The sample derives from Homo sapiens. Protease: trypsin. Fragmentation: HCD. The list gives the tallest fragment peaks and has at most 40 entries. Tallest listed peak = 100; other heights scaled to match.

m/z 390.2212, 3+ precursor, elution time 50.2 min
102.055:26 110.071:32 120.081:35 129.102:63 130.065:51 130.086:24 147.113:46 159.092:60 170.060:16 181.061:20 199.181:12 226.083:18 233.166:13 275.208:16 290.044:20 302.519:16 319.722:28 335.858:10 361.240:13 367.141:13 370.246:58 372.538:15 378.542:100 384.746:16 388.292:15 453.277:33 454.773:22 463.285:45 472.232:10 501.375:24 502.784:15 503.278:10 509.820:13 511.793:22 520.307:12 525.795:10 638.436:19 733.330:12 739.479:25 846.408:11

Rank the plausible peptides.
ENWTHLLKK
Chance of being right: 0.99

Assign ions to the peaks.
ion	m/z
y1-H2O	129.10
Imm-W	159.09
y6++	370.25
y1	147.11
y7++	463.29
Imm-H	110.07
y5++	319.72
a1	102.06
y6	739.48
y1-NH3	130.09
y4	501.38
y7-NH3++	454.77
y8-NH3++	511.79
y5	638.44
b2-H2O	226.08
y2	275.21
y3	388.29
y6-H2O++	361.24
y8++	520.31